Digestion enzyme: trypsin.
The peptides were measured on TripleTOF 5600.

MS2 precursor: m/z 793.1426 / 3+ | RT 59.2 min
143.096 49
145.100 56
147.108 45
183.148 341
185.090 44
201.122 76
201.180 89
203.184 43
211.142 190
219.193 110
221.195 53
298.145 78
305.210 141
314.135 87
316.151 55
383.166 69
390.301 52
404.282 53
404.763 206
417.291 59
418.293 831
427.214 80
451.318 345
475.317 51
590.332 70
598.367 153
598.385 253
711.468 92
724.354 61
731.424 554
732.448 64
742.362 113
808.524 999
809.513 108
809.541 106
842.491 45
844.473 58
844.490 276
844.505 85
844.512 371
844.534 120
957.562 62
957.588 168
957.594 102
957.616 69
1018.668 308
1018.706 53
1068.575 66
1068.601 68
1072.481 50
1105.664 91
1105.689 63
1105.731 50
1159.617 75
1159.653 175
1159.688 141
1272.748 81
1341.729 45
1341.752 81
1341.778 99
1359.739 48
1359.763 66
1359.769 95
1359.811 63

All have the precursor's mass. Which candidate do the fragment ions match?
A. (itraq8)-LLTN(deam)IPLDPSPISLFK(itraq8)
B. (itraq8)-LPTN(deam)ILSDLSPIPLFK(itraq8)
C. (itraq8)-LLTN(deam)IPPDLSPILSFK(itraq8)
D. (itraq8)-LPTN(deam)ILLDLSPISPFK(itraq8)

B, sequence (itraq8)-LPTN(deam)ILSDLSPIPLFK(itraq8). Matched b and y fragment ions: 5 for A, 14 for B, 4 for C and 6 for D.

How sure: very strong, 98%
Ions assigned:
451.32	y1
598.39	y2
711.47	y3
808.52	y4
404.76	y4++
1018.67	y6
1105.69	y7
418.29	b1
731.42	b4
844.51	b5
957.59	b6
1159.65	b8
1272.75	b9
1359.77	b10
1341.75	b10-H2O
390.30	a1
183.15	PI-CO internal
185.09	SP internal
201.12	LS internal
211.14	PI internal
314.14	PTN(deam) internal
316.15	LSD internal